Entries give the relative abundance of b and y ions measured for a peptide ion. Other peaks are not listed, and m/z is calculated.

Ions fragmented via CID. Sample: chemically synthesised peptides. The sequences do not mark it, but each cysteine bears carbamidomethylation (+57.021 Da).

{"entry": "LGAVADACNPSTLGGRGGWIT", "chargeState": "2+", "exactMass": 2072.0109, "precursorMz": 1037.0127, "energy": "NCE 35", "mzs": [341.218,412.255,419.229,476.250,509.277,527.282,533.272,598.320,601.320,658.341,689.373,738.357,746.394,758.350,770.880,773.875,799.391,803.416,827.902,831.389,866.907,872.393,916.441,916.500,920.942,951.960,969.446,977.484,980.471,1017.548,1056.478,1104.580,1157.526,1201.632,1270.610,1315.675,1327.631,1384.653,1475.706,1540.754,1546.743,1597.775,1654.797,1661.770,1732.807,1831.876,1840.876,1902.913], "intensities": [1.0,2.7,0.5,0.3,4.5,4.9,0.9,5.1,0.5,0.9,3.8,2.4,9.8,7.7,1.6,2.5,2.1,54.7,6.0,1.9,7.1,24.6,25.0,25.0,41.1,2.2,10.4,75.6,2.8,15.9,4.7,5.7,7.1,100.0,17.7,20.8,3.4,1.6,16.8,6.2,13.1,1.5,3.0,11.6,4.8,0.1,0.7,0.1], "ann": ["b4","b5","y3","y4","y10^2","b6","y5","b7","y12^2","y13^2","y6","y14^2","y7","b8","b16^2","y15^2","b17^2","y8","b18^2","y16^2","y17^2","b9","y18^2","y9","b19^2","y19^2","b10","b20^2","y20^2","y10","b11","y11","b12","y12","b13","y13","b14","b15","y14","b16","y15","b17","b18","y16","y17","y18","b19","y19"]}

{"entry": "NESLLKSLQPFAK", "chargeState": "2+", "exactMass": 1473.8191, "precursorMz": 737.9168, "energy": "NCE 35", "mzs": [218.150,244.093,331.125,343.198,352.211,365.218,386.714,443.256,444.209,459.774,462.271,507.285,516.316,555.811,557.293,590.330,616.374,664.864,680.895,685.388,703.414,772.420,790.446,885.504,918.541,1013.563,1031.625,1110.615,1144.709,1231.741,1257.684,1328.721], "intensities": [3.5,12.2,8.2,1.6,0.5,6.8,0.4,3.0,17.7,4.9,83.0,8.8,4.4,3.8,18.0,10.0,51.8,13.5,7.3,8.5,19.7,18.6,100.0,16.7,76.2,43.8,43.8,1.5,11.0,12.0,5.0,65.6], "ann": ["y2","b2","b3","b6^2","y6^2","y3","b7^2","b8^2","b4","y8^2","y4","b9^2","y9^2","b10^2","b5","y5","y11^2","b12^2","y12^2","b6","y6","b7","y7","b8","y8","b9","y9","b10","y10","y11","b11","b12"]}

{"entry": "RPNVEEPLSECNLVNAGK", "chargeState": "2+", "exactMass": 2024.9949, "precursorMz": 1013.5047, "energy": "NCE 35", "mzs": [368.204,389.214,467.272,488.283,502.745,511.767,546.261,576.288,596.315,601.367,651.330,656.304,713.325,715.410,725.358,769.867,780.372,819.401,822.410,829.906,875.440,876.423,886.928,911.941,935.454,935.495,940.452,1022.527,1091.515,1151.569,1204.599,1301.652,1311.600,1425.643,1430.694,1538.727,1559.737,1637.795,1658.805,1751.838,1772.848,1822.875,1869.901,1879.897], "intensities": [1.2,31.3,4.6,17.2,1.3,1.0,1.0,2.0,33.4,11.0,0.8,2.3,8.8,7.5,100.0,39.9,2.8,14.6,3.1,1.9,24.8,15.8,1.5,52.0,49.5,49.5,10.5,11.3,22.6,43.2,1.9,63.7,16.4,18.2,19.2,37.7,3.8,73.0,3.1,19.8,16.9,16.6,4.3,4.0], "ann": ["b3","y4","b4","y5","y9^2","b9^2","y10^2","b10^2","b5","y6","y12^2","b11^2","b12^2","y7","b6","b13^2","y14^2","b14^2","b7","y15^2","y8","b15^2","y16^2","b16^2","y17^2","b8","b17^2","b9","y10","b10","y11","y12","b11","b12","y13","b13","y14","b14","y15","b15","y16","b16","y17","b17"]}

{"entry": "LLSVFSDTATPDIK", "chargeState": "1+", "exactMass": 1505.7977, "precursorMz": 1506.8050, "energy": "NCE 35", "mzs": [472.277,560.344,573.324,644.361,647.376,745.409,762.403,860.436,863.451,934.488,947.468,1035.536,1094.536,1132.589,1193.605,1247.615,1280.637,1360.699,1393.721], "intensities": [33.7,3.7,33.7,27.9,1.2,100.0,15.2,30.5,17.5,27.7,39.6,73.5,53.8,1.2,27.2,47.2,53.2,21.0,7.7], "ann": ["y4","b5","y5","y6","b6","y7","b7","y8","b8","b9","y9","b10","y10","b11","y11","b12","y12","b13","y13"]}

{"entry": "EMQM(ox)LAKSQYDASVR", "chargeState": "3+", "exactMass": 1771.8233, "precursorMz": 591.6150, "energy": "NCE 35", "mzs": [175.119,181.113,261.090,274.145,274.187,355.677,361.219,389.149,419.706,424.704,432.257,463.222,468.220,527.270,532.249,536.184,547.283,562.788,613.781,619.330,649.268,671.294,692.848,710.347,720.305,750.329,756.877,799.863,822.398,838.405,848.400,925.437,935.432,1053.532,1063.491], "intensities": [1.4,0.9,3.4,5.5,5.5,18.3,15.5,3.1,3.4,1.4,27.6,15.3,12.2,99.7,28.2,2.2,68.3,83.2,12.8,36.9,6.0,8.2,23.3,100.0,11.3,3.7,21.9,0.5,1.4,6.5,4.4,7.0,2.0,0.2,2.6], "ann": ["y1","y3^2","b2","y5^2","y2","y6^2","y3","b3","y7^2","b7^2","y4","y8^2","b8^2","y9^2","b9^2","b4","y5","y10^2","b10^2","y11^2","b5","b11^2","y12^2","y6","b6","b13^2","y13^2","b14^2","y14^2","y7","b7","y8","b8","y9","b9"]}

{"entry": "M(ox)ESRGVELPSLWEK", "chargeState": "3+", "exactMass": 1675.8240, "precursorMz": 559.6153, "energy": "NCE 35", "mzs": [276.155,277.085,288.163,289.124,338.658,364.117,380.205,403.179,436.747,459.721,462.235,501.269,508.247,520.218,550.803,551.763,575.319,577.240,579.314,608.306,657.364,662.351,676.308,700.880,701.345,759.404,765.402,765.867,805.351,872.488,918.435,1001.530,1015.488,1100.599,1102.520,1157.620,1215.604], "intensities": [1.0,2.2,0.3,0.6,5.6,0.5,53.4,24.3,15.5,43.3,4.0,2.3,5.8,1.7,5.9,1.9,3.6,2.2,0.4,1.3,0.9,10.2,6.8,15.8,15.8,100.0,7.0,7.0,28.9,8.3,24.7,6.2,0.1,0.1,0.1,0.1,0.1], "ann": ["y2","b2","y4^2","b5^2","b6^2","b3","y6^2","b7^2","y7^2","b8^2","y3","y8^2","b9^2","b4","y9^2","b10^2","y4","b5","y10^2","b11^2","y11^2","y5","b6","y12^2","b12^2","y6","y13^2","b13^2","b7","y7","b8","y8","b9","y9","b10","y10","b11"]}

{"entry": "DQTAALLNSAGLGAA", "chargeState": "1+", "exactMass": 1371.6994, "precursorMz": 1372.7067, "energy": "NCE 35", "mzs": [416.178,459.256,487.215,546.288,600.299,660.331,713.383,773.415,827.426,886.499,914.458,957.536,985.495,1028.573,1042.516,1129.621,1155.600,1212.622,1257.680,1283.659], "intensities": [0.1,0.6,0.1,0.8,4.0,6.0,9.0,8.5,6.8,5.0,10.2,4.7,15.7,3.0,17.8,2.6,84.1,30.6,3.5,100.0], "ann": ["b4","y6","b5","y7","b6","y8","b7","y9","b8","y10","b9","y11","b10","y12","b11","y13","b12","b13","y14","b14"]}

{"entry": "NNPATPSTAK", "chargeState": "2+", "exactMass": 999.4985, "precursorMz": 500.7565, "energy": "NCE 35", "mzs": [147.113,218.150,229.093,252.145,302.669,319.198,326.146,338.187,386.714,397.183,406.230,443.735,503.282,595.283,604.330,675.367,682.315,772.420,783.363,854.400,886.463], "intensities": [0.5,0.7,28.7,0.6,1.1,1.3,5.0,0.6,31.4,3.1,2.9,11.2,0.1,1.0,11.2,4.9,0.6,100.0,0.5,1.5,0.3], "ann": ["y1","y2","b2","y5^2","y6^2","y3","b3","y7^2","y8^2","b4","y4","y9^2","y5","b6","y6","y7","b7","y8","b8","b9","y9"]}

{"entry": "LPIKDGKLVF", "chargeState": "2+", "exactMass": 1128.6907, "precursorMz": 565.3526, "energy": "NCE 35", "mzs": [166.086,211.144,265.155,282.181,284.179,324.228,376.737,378.239,403.742,433.279,452.323,460.284,482.813,506.334,508.811,567.350,624.372,678.382,752.466,806.477,865.551,919.561,964.619,1016.614], "intensities": [1.8,7.1,6.2,0.2,0.1,4.3,3.0,3.0,1.6,5.4,3.8,7.9,100.0,0.8,41.1,0.1,1.3,9.5,10.4,13.5,10.4,8.6,4.0,1.7], "ann": ["y1","b2","y2","y5^2","b5^2","b3","b7^2","y3","y7^2","b8^2","b4","y8^2","b9^2","y4","y9^2","b5","b6","y6","b7","y7","b8","y8","b9","y9"]}

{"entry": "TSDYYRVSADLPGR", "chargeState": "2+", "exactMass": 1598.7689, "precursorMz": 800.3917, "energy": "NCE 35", "mzs": [232.140,304.114,329.193,442.277,443.209,467.177,486.725,522.243,557.304,567.307,579.757,628.341,630.241,636.299,648.838,706.352,713.336,715.373,749.868,786.342,814.442,885.410,970.543,972.442,1043.479,1133.606,1158.506,1271.590,1296.670,1425.664], "intensities": [0.2,1.1,4.6,84.1,11.0,2.1,1.2,1.0,4.7,8.4,0.2,8.0,2.4,2.5,21.9,5.4,2.0,9.0,2.5,6.4,4.0,1.3,2.2,0.5,2.1,1.1,100.0,10.2,0.8,3.3], "ann": ["y2","b3","y3","y4","b7^2","b4","b8^2","b9^2","y5","y10^2","b10^2","y6","b5","b11^2","y11^2","y12^2","b13^2","y7","y13^2","b6","y8","b7","y9","b8","b9","y10","b10","b11","y11","b13"]}